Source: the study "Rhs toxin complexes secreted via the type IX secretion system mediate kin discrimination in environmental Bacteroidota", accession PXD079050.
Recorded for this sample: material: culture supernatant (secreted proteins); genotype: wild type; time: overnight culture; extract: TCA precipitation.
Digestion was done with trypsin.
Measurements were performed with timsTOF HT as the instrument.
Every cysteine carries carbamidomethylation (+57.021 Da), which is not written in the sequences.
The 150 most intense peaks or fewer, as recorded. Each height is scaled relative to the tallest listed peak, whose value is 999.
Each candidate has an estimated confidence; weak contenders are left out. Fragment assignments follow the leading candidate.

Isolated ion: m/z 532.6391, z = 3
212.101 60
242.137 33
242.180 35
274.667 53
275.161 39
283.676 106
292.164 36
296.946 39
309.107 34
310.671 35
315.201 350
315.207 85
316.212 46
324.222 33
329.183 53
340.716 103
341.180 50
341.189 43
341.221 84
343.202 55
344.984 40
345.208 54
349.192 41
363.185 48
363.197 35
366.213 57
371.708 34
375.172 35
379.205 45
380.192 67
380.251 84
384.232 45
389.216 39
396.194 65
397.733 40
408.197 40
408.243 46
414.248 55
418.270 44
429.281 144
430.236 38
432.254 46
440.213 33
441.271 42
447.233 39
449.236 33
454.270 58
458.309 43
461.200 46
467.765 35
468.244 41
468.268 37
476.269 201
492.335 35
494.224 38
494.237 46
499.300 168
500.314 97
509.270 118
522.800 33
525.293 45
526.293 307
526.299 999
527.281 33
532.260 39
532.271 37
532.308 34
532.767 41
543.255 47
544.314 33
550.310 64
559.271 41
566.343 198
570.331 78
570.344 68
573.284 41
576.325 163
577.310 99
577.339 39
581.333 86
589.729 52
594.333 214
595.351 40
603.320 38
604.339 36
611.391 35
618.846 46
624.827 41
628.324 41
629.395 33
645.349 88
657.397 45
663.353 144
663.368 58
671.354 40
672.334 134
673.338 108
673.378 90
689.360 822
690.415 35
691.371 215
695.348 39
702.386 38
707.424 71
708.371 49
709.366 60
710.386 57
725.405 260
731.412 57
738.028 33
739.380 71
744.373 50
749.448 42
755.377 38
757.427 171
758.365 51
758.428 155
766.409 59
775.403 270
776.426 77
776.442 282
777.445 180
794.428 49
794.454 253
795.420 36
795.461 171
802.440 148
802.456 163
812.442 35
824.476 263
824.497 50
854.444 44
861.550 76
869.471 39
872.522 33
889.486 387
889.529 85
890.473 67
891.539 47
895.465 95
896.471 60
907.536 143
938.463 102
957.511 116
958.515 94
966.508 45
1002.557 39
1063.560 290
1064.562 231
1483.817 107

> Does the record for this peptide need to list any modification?
None to report.

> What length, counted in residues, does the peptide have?
The peptide has 14 residues.

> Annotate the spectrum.
315.20 y(3) +PAK
526.30 y(5) +PN
689.36 y(6) +Y
802.44 y(7) +I
889.49 y(8) +S
1002.56 y(9) +I
673.38 y(12)(2+) +KNT
594.33 b(5)
707.42 b(6) +I
794.45 b(7) +S
397.73 b(7)(2+)
907.54 b(8) +I
454.27 b(8)(2+)
725.41 b(13)(2+)
509.27 y(5)-17
672.33 y(6)-17
476.27 b(4)-17
576.33 b(5)-18
577.31 b(5)-17
345.21 b(6)-18(2+)
776.44 b(7)-18
389.22 b(7)-17(2+)
889.53 b(8)-18
527.28 b(9)-17(2+)
566.34 a(5)
329.18 int(NTI)
380.19 int(PNPA)
673.34 y(6)-17 13C
777.45 b(7)-18 13C
795.46 b(7) 13C

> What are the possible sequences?
1. IHKNTISIYPNPAK	near certain

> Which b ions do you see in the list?
b5, b6, b7, b8 and b13.

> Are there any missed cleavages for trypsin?
missed=1; after K3.

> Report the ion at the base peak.
The annotation at m/z 526.299 is y(5), which stands for the last 5 residues (PNPAK), charge 1+.